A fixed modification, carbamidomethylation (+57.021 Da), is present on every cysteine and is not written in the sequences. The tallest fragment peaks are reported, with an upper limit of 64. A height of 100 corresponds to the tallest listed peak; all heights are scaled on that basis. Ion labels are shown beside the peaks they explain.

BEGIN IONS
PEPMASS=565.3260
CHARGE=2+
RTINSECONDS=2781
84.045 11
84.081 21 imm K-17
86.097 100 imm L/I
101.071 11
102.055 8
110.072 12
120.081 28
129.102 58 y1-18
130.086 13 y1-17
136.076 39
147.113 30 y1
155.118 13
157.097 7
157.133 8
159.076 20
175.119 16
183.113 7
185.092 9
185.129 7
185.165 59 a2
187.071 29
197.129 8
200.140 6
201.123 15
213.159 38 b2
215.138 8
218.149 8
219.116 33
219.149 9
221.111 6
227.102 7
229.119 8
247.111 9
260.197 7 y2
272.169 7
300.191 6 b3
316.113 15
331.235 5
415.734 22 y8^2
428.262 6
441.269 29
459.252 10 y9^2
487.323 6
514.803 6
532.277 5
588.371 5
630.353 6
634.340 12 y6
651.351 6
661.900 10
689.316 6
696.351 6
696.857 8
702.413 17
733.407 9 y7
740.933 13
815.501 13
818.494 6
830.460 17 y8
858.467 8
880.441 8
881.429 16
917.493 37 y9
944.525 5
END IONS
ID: IVSPVDTTGLK
P(correct): 0.99
Not ruled out: nothing close
PTMs: none | Chemical formula: C50H88N12O17 | Error: -1.4 ppm | Protein: Prostaglandin E synthase 2 (A0A7M7GCQ7) | Position in protein: 141-151 | Protein's organism: Nasonia vitripennis | Residues whose order the peaks leave open: I1-V2, D6-G9

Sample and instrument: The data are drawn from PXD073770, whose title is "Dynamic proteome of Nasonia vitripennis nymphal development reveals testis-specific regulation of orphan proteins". Biological source: Nasonia vitripennis. Protein cleavage by trypsin. The experiment used Q Exactive HF as its mass spectrometer.